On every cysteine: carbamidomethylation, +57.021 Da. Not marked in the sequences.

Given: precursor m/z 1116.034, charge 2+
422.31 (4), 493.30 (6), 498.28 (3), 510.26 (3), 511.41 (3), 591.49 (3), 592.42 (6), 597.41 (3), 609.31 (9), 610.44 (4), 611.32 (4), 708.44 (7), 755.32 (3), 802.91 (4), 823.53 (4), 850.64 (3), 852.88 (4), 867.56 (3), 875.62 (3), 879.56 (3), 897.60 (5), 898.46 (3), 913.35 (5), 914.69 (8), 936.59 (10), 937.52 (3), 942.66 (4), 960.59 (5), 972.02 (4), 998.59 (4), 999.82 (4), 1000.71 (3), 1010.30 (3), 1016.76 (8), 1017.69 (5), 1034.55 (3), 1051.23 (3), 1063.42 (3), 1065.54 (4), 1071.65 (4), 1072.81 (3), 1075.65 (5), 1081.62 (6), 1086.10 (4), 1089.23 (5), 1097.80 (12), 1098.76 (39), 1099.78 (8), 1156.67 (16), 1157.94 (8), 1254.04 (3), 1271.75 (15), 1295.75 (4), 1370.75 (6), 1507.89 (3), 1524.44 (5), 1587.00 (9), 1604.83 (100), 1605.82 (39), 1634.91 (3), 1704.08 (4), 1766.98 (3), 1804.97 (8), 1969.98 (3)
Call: AVNAATVPHVDGYIDESTESR [confident]
Matched intensity: 53%
Backbone bonds with an ion: 10 of 20
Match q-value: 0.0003
Source protein: Putative mannose-6-phosphate isomerase YvyI (yvyI, P39841)
Protein's organism: Bacillus subtilis
Order not fixed by the main ion series: A1-A5, T6-V7, G12-Y13, E16-E19, S20-R21
Ions assigned: 609.31 b7-H2O; 708.44 y6; 802.91 y14^2; 823.53 y7; 936.59 y8; 937.52 y8 M+1; 942.66 b10-H2O; 960.59 b10; 1075.65 b11; 1081.62 y9-H2O; 1156.67 y10; 1271.75 y11; 1295.75 b13; 1370.75 y12; 1507.89 y13; 1604.83 y14; 1605.82 y14 M+1; 1634.91 b16-H2O; 1804.97 y16; 1969.98 b19

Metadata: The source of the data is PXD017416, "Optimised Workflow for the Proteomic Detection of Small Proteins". Source organism: Bacillus subtilis subsp. subtilis str. 168. The sample: strain: 168 trp+; material: cells; extract: trypsin digest; method: LTQ Orbitrap Elite, CID. Protease used: trypsin. Which fragmentation method? CID. Low-resolution MS/MS; allow 0.5 m/z on fragment masses.